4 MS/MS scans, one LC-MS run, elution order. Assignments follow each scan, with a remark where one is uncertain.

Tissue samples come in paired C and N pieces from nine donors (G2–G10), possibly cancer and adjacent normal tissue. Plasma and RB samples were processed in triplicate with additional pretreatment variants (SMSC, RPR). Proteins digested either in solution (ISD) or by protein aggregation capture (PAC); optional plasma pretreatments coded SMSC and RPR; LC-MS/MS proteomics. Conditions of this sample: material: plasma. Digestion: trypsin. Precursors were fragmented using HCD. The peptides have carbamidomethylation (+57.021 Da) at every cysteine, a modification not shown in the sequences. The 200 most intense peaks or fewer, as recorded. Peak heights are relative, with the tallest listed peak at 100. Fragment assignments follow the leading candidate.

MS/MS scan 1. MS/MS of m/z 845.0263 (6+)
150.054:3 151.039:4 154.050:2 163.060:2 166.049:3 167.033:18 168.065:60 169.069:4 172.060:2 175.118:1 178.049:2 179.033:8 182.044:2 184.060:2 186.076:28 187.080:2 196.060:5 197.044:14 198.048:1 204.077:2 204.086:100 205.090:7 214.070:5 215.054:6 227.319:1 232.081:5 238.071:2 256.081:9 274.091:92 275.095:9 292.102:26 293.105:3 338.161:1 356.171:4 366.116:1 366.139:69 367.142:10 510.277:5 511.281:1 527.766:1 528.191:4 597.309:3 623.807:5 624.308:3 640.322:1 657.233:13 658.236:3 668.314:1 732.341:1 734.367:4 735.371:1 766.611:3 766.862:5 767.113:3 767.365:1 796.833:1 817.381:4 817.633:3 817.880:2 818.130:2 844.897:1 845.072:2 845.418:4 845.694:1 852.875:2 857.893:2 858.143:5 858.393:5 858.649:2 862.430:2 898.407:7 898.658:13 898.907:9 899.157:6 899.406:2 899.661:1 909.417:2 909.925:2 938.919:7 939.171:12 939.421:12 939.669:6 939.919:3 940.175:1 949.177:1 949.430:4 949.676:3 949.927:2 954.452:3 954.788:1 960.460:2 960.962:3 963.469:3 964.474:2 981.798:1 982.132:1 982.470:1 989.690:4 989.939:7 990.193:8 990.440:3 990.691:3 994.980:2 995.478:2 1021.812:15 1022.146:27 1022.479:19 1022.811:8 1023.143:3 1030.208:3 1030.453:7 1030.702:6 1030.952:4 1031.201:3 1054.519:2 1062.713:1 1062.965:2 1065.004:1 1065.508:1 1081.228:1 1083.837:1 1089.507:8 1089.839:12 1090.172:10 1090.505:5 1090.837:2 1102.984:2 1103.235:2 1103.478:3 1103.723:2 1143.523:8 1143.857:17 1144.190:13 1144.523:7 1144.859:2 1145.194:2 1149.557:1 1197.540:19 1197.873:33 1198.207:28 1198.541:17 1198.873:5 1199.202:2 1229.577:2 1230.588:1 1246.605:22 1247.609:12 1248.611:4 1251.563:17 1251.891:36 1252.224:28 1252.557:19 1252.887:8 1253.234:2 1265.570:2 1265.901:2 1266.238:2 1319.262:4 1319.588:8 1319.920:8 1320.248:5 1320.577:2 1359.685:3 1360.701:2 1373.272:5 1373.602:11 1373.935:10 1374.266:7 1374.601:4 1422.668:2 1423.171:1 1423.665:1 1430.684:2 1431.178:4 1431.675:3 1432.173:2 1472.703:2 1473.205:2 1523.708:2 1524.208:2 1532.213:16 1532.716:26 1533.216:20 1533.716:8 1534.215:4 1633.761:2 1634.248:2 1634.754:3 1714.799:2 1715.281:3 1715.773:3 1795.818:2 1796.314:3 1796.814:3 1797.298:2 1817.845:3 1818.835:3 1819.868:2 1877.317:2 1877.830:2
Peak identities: HexNAc-2H2O at 168.065; HexNAc-2H2O isotope at 169.069; y1 at 175.118; HexNAc-H2O at 186.076; HexNAc-H2O isotope at 187.080; HexNAc at 204.086; HexNAc isotope at 205.090; NeuAc-H2O at 274.091; NeuAc-H2O isotope at 275.095; NeuAc at 292.102; NeuAc isotope at 293.105; b3-H2O at 338.161; b3 at 356.171; HexHexNAc at 366.139; HexHexNAc isotope at 367.142; y4 at 510.277; y4 isotope at 511.281; Hex2HexNAc at 528.191; y5 at 597.309; y10²⁺ at 623.807; y10²⁺ isotope at 624.308; HexHexNAcNeuAc at 657.233; HexHexNAcNeuAc isotope at 658.236; b6 at 732.341; y6 at 734.367; y6 isotope at 735.371; Y1⁴⁺ at 766.611; Y1⁴⁺ isotope at 766.862; Y1⁴⁺ 2nd isotope at 767.113; Y1⁴⁺ 3rd isotope at 767.365; Y2⁴⁺ at 817.381; Y2⁴⁺ isotope at 817.633; Y2⁴⁺ 2nd isotope at 817.880; Y2⁴⁺ 3rd isotope at 818.130; Y3⁴⁺ at 857.893; Y3⁴⁺ isotope at 858.143; Y3⁴⁺ 2nd isotope at 858.393; Y3⁴⁺ 3rd isotope at 858.649; y7 at 862.430; Y4⁴⁺ at 898.407; Y4⁴⁺ isotope at 898.658; Y4⁴⁺ 2nd isotope at 898.907; Y4⁴⁺ 3rd isotope at 899.157; Y5⁴⁺ at 938.919; Y5⁴⁺ isotope at 939.171; Y5⁴⁺ 2nd isotope at 939.421; Y5⁴⁺ 3rd isotope at 939.669; b16²⁺ at 949.430; b16²⁺ isotope at 949.927; y8 at 963.469; y8 isotope at 964.474; Y1³⁺ at 1021.812; Y1³⁺ isotope at 1022.146; Y1³⁺ 2nd isotope at 1022.479; Y1³⁺ 3rd isotope at 1022.811; Y2³⁺ at 1089.507; Y2³⁺ isotope at 1089.839; Y2³⁺ 2nd isotope at 1090.172; Y2³⁺ 3rd isotope at 1090.505; Y3³⁺ at 1143.523; Y3³⁺ isotope at 1143.857; Y3³⁺ 2nd isotope at 1144.190; Y3³⁺ 3rd isotope at 1144.523; Y4³⁺ at 1197.540; Y4³⁺ isotope at 1197.873; Y4³⁺ 2nd isotope at 1198.207; Y4³⁺ 3rd isotope at 1198.541; y10-NH3 at 1229.577; y10-NH3 isotope at 1230.588; y10 at 1246.605; y10 isotope at 1247.609; y10 2nd isotope at 1248.611; Y5³⁺ at 1251.563; Y5³⁺ isotope at 1251.891; Y5³⁺ 2nd isotope at 1252.224; Y5³⁺ 3rd isotope at 1252.557; y11 at 1359.685; Y0²⁺ at 1430.684; Y0²⁺ isotope at 1431.178; Y0²⁺ 2nd isotope at 1431.675; Y0²⁺ 3rd isotope at 1432.173; Y1²⁺ at 1532.213; Y1²⁺ isotope at 1532.716; Y1²⁺ 2nd isotope at 1533.216; Y1²⁺ 3rd isotope at 1533.716; Y2²⁺ at 1633.761; Y3²⁺ at 1714.799; Y4²⁺ at 1795.818; Y4²⁺ isotope at 1796.314; Y4²⁺ 2nd isotope at 1796.814
First choice: AFHYN(+2204.77)VSSHGCQLLPWTQHSPHTR (90%)
PTMs: an N-glycan of composition HexNAc4Hex5NeuAc2 on N5
Chemical formula: C211H318N46O96S
Share of listed intensity explained: 75%
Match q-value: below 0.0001

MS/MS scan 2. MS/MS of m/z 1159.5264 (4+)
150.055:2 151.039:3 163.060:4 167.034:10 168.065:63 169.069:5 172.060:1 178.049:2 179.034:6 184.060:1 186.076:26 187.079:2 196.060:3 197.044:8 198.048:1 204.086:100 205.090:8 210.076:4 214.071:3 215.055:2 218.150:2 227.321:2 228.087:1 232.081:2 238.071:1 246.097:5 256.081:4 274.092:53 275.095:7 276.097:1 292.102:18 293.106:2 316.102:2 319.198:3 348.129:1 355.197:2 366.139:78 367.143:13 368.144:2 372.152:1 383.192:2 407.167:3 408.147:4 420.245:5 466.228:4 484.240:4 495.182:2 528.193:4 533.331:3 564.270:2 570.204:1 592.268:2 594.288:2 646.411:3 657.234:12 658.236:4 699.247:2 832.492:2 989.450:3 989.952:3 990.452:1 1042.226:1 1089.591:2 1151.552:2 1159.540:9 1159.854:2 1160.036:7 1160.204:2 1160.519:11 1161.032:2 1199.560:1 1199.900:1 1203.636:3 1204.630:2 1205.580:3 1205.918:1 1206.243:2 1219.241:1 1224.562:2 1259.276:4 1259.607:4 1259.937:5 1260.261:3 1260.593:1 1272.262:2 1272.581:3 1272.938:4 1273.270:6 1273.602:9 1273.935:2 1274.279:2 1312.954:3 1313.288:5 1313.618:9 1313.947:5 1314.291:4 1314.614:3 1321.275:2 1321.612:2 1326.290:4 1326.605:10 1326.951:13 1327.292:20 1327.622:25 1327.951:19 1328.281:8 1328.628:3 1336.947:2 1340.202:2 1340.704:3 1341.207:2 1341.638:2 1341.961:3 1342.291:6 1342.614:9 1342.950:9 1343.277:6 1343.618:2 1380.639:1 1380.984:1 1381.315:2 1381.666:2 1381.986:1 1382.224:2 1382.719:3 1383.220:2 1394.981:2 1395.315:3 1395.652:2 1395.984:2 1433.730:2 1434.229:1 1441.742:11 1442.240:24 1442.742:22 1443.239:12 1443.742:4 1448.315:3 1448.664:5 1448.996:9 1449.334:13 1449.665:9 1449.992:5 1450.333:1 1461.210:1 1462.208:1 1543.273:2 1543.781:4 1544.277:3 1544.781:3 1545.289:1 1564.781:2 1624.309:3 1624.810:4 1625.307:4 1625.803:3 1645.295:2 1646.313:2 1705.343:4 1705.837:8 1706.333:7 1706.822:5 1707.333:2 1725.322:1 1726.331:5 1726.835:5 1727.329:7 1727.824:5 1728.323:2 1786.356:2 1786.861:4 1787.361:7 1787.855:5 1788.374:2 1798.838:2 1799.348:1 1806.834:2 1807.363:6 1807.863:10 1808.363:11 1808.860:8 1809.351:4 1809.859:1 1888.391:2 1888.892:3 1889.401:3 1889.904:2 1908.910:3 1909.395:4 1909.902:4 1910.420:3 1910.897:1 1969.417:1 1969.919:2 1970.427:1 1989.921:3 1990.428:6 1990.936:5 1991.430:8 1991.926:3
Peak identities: HexNAc-2H2O at 168.065; HexNAc-2H2O isotope at 169.069; HexNAc-H2O at 186.076; HexNAc-H2O isotope at 187.079; HexNAc at 204.086; HexNAc isotope at 205.090; y2 at 218.150; NeuAc-H2O at 274.092; NeuAc-H2O isotope at 275.095; NeuAc-H2O 2nd isotope at 276.097; NeuAc at 292.102; NeuAc isotope at 293.106; y3 at 319.198; HexHexNAc at 366.139; HexHexNAc isotope at 367.143; HexHexNAc 2nd isotope at 368.144; int. NEQ at 372.152; y4 at 420.245; Hex2HexNAc at 528.193; y5 at 533.331; a5 at 564.270; b5 at 592.268; y6 at 646.411; HexHexNAcNeuAc at 657.234; HexHexNAcNeuAc isotope at 658.236; y7 at 832.492; y9 at 1089.591; y10 at 1203.636; y10 isotope at 1204.630; Y0²⁺ at 1340.202; Y0²⁺ isotope at 1340.704; Y0²⁺ 2nd isotope at 1341.207; Y1²⁺ at 1441.742; Y1²⁺ isotope at 1442.240; Y1²⁺ 2nd isotope at 1442.742; Y1²⁺ 3rd isotope at 1443.239; Y2²⁺ at 1543.273; Y2²⁺ isotope at 1543.781; Y2²⁺ 2nd isotope at 1544.277; Y2²⁺ 3rd isotope at 1544.781; Y3²⁺ at 1624.309; Y3²⁺ isotope at 1624.810; Y3²⁺ 2nd isotope at 1625.307; Y3²⁺ 3rd isotope at 1625.803; Y4²⁺ at 1705.343; Y4²⁺ isotope at 1705.837; Y4²⁺ 2nd isotope at 1706.333; Y4²⁺ 3rd isotope at 1706.822; Y5²⁺ at 1786.356; Y5²⁺ isotope at 1786.861; Y5²⁺ 2nd isotope at 1787.361; Y5²⁺ 3rd isotope at 1787.855
First choice: MVSHHN(+1954.70)LTTGATLINEQWLLTTAK as its M+1 isotope (90%)
PTMs: an N-glycan of composition HexNAc5Hex4NeuAc1 on N6
Chemical formula: C193H313N39O89S
Share of listed intensity explained: 50%
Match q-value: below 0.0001

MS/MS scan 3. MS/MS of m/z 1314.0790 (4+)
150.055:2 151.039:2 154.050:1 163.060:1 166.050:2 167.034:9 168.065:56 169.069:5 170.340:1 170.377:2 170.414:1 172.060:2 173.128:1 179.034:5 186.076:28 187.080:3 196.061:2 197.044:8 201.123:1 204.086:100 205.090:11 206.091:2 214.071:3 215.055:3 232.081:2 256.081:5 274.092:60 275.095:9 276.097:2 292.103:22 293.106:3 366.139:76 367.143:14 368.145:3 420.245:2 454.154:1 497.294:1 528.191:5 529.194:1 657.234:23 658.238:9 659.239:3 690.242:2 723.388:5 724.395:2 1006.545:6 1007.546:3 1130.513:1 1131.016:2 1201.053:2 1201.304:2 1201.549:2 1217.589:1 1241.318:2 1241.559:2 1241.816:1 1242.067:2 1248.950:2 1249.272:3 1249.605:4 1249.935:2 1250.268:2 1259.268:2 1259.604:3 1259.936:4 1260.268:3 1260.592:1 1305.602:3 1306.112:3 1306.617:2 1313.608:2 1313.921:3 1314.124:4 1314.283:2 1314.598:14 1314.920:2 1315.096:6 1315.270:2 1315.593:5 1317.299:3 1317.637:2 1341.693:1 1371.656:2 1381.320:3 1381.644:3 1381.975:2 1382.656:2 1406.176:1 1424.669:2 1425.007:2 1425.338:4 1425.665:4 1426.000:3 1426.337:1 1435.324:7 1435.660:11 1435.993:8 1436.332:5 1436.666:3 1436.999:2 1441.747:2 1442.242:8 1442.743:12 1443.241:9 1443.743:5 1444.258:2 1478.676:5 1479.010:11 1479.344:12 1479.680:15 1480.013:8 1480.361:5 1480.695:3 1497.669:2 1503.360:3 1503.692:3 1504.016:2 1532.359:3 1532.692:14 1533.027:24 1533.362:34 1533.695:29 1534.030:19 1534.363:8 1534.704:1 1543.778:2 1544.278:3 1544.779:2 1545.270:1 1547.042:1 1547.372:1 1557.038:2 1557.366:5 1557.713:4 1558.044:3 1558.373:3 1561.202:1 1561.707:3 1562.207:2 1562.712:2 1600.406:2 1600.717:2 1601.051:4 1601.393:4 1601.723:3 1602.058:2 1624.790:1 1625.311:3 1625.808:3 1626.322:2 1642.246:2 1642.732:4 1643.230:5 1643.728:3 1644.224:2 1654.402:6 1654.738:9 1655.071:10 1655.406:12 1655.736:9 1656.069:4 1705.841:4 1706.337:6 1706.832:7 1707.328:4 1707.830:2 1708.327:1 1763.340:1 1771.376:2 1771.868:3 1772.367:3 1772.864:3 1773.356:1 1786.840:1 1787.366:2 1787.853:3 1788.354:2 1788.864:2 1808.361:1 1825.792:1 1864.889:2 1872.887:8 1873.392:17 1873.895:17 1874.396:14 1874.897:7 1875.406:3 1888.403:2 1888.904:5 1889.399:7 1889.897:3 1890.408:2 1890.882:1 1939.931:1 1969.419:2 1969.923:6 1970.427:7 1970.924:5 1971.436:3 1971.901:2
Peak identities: nothing assigned
First choice: none found

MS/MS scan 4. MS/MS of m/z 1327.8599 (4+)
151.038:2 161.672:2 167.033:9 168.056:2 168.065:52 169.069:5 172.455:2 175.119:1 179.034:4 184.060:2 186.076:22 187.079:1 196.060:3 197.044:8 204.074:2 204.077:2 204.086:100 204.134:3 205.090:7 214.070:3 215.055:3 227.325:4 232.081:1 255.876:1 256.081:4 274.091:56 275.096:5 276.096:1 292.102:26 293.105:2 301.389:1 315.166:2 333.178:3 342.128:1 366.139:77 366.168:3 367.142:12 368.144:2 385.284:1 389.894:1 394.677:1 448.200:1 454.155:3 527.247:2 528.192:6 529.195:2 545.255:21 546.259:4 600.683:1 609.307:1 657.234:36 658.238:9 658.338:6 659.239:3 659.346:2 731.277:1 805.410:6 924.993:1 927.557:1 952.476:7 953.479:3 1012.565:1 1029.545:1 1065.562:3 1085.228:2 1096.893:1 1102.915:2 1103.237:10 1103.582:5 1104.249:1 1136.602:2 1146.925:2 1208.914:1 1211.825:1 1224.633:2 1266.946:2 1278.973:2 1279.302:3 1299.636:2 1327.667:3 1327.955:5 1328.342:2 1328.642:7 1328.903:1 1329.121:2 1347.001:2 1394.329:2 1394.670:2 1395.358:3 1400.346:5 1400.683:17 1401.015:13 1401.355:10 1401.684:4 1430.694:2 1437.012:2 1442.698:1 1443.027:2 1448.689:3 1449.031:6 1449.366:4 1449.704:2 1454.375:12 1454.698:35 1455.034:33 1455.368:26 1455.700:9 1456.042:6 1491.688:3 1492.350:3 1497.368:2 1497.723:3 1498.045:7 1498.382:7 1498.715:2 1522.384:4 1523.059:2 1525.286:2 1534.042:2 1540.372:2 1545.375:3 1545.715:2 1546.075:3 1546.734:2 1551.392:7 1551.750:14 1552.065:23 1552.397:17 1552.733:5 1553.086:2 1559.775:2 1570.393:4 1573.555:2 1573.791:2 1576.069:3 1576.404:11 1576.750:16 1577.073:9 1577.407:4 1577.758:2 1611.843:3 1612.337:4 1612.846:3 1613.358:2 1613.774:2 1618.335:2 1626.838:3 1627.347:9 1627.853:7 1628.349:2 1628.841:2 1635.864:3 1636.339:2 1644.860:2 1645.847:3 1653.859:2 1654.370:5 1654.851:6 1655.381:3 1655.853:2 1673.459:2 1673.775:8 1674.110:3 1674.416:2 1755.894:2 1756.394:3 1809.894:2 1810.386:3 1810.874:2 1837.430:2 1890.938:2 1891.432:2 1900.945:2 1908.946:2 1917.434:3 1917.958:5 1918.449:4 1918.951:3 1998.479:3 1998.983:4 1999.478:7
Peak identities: HexNAc-2H2O at 168.065; HexNAc-2H2O isotope at 169.069; HexNAc-H2O at 186.076; HexNAc-H2O isotope at 187.079; HexNAc at 204.086; y2 at 204.134; HexNAc isotope at 205.090; NeuAc-H2O at 274.091; NeuAc-H2O isotope at 275.096; NeuAc at 292.102; NeuAc isotope at 293.105; y3-H2O at 315.166; y3 at 333.178; int. PDE at 342.128; HexHexNAc at 366.139; HexHexNAc isotope at 367.142; HexHexNAc 2nd isotope at 368.144; y5-H2O at 527.247; Hex2HexNAc at 528.192; Hex2HexNAc isotope at 529.195; y5 at 545.255; y5 isotope at 546.259; HexHexNAcNeuAc at 657.234; HexHexNAcNeuAc isotope at 658.238; y6 at 658.338; HexHexNAcNeuAc 2nd isotope at 659.239; y6 isotope at 659.346; y7 at 805.410; b8 at 927.557; y8 at 952.476; y8 isotope at 953.479; y9 at 1065.562; y10 at 1136.602; Y4³⁺ at 1224.633; y16 at 1755.894; Y5²⁺ at 1917.434
First choice: KLSSWVLLMKYLGNATAIFFLPDEGK plus an N-glycan near 2367 Da; its composition is open (90%)